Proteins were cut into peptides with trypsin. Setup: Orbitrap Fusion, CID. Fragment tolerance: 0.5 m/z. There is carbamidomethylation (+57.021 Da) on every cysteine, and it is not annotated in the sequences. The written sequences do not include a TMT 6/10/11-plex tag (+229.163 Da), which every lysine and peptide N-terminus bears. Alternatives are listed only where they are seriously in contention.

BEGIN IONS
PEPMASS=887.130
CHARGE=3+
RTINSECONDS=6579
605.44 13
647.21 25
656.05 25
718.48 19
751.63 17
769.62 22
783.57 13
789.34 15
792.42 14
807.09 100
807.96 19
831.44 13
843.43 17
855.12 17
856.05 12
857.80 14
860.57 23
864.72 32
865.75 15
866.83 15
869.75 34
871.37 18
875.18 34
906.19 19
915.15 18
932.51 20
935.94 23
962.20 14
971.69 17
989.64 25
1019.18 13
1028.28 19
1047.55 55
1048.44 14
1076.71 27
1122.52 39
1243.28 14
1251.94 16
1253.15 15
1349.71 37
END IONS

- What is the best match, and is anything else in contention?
  DGNTGDAFDINPHSGTIITQK
Probability: 99%

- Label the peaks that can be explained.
  605.44 (y3+) | 656.05 (y10++) | 718.48 (y4+) | 769.62 (y12++) | 783.57 (b13-H2O++) | 789.34 (b6+) | 792.42 (b13++) | 831.44 (y5+) | 843.43 (b7-NH3+) | 860.57 (b7+) | 864.72 (b15++) | 906.19 (b16-H2O++) | 915.15 (b16++) | 932.51 (y6+) | 935.94 (y15++) | 971.69 (b17++) | 989.64 (y7+) | 1019.18 (b18-H2O++) | 1028.28 (b18++) | 1076.71 (y8+) | 1122.52 (b9+) | 1349.71 (b11+)

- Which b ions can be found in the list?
  b6, b7, b9, b11, b13, b15, b16, b17 and b18.

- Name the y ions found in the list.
  y3, y4, y5, y6, y7, y8, y10, y12 and y15.

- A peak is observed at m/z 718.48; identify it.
  That peak, m/z 718.48, is y4+: the last 4 residues (ITQK), charge 1+.

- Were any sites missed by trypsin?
  Count: 0.